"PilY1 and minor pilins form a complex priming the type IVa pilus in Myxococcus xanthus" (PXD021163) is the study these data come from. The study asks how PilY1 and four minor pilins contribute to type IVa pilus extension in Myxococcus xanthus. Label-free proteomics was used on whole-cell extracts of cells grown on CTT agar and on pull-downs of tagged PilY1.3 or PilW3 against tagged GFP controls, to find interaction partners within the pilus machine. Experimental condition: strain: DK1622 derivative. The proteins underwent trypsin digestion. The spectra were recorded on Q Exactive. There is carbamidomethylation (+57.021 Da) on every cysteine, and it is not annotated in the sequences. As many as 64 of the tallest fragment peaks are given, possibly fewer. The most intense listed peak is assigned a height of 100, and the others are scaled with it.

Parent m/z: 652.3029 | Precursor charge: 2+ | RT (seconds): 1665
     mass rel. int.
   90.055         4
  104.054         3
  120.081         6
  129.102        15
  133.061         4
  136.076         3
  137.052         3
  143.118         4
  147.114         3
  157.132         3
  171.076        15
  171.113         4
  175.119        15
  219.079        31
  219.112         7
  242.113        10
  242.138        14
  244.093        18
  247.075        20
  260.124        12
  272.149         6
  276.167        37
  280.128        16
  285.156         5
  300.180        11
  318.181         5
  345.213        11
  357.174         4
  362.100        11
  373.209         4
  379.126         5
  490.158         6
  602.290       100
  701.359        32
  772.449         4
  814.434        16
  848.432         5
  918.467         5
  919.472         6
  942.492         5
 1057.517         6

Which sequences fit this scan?
DMDQLVPNDTR
Estimated probability: 99%

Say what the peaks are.
y1	175.119
y2	276.167
y5	602.290
y6	701.359
y7	814.434
y8	942.492
y9	1057.517
b2	247.075
b3	362.100
b4	490.158
a2	219.079
internal DQ	244.093
internal DQL	357.174
imm(M)	104.054

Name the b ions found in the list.
b2, b3 and b4.